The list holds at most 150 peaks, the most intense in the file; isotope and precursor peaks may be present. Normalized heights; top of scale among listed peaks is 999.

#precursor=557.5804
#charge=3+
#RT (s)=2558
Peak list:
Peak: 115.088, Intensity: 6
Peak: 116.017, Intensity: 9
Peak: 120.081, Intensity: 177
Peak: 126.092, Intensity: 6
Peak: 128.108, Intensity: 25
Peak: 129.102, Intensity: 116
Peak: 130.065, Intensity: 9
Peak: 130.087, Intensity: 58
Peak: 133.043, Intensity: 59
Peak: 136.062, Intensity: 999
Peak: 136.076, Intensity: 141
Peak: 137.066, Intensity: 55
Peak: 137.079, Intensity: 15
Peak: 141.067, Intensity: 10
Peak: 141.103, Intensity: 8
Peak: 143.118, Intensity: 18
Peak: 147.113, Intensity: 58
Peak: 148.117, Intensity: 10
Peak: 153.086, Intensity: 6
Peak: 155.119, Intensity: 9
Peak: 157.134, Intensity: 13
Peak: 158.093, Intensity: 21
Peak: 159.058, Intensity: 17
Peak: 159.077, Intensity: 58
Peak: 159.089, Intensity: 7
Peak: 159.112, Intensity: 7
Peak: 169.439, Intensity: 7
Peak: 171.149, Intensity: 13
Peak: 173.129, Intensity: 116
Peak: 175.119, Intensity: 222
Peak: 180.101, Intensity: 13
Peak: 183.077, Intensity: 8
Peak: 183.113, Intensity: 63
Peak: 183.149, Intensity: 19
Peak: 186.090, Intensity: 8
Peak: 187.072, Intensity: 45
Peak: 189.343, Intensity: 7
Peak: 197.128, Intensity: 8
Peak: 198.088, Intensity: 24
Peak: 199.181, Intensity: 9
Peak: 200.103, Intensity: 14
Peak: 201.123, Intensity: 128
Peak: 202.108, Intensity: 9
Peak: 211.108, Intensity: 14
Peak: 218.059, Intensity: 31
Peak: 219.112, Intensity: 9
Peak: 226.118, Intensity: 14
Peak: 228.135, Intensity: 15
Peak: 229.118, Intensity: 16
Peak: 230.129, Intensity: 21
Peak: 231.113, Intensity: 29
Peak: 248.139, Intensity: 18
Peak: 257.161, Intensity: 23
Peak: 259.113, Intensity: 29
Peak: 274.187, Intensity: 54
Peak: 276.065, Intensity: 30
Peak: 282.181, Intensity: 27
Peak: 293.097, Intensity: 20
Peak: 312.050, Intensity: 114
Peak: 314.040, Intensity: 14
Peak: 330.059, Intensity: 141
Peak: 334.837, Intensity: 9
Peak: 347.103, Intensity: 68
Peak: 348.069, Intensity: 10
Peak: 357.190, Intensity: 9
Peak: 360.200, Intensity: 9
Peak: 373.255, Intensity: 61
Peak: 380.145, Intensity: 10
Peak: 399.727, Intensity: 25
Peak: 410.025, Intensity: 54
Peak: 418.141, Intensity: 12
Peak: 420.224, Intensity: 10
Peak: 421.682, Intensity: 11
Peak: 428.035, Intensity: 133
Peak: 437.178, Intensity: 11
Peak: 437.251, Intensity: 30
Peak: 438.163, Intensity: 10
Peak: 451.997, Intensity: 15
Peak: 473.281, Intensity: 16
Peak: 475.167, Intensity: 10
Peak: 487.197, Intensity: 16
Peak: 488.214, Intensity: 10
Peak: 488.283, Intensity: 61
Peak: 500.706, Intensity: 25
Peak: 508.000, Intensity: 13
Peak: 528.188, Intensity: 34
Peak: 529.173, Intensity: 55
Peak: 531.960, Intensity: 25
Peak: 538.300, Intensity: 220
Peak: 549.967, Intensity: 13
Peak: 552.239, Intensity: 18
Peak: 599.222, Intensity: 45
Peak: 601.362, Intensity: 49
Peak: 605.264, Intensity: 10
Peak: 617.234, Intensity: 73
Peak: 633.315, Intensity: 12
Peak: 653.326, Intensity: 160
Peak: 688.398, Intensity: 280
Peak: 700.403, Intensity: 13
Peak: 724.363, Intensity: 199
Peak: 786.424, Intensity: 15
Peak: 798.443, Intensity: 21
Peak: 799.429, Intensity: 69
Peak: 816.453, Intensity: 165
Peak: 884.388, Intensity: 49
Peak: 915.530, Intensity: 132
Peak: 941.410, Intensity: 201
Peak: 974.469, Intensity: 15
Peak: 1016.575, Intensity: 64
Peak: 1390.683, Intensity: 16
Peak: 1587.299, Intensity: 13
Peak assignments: 133.043 = Imm-C(cam) | 136.076 = Imm-Y | 137.079 = Imm-Y isotope | 158.093 = y1-17 | 175.119 = y1 | 183.077 = b2-17 | 200.103 = b2 | 257.161 = y2-17 | 274.187 = y2 | 347.103 = int AC[Carbamidomethyl]D | 380.145 = int DTY | 418.141 = int AAC[Carbamidomethyl]D | 420.224 = y3-17 | 437.251 = y3 | 528.188 = b5-18 | 529.173 = b5-17 | 538.300 = y4 | 599.222 = b6-18 | 617.234 = b6 | 653.326 = y5 | 724.363 = y6 | 884.388 = y7 | 941.410 = y8
Best hit: QAAC[Carbamidomethyl]DALGC[Carbamidomethyl]ADTYVR
Assignment confidence: high, 99%
Modifications: carbamidomethylation on C4 and carbamidomethylation on C9 | Chemical formula: C67H107N21O25S2 | Calculated monoisotopic mass: 1669.7188 Da | Cleavages seen: 10 of 14 | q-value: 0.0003 | Neutral mass: 1669.719 Da

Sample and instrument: Proteins were digested with trypsin.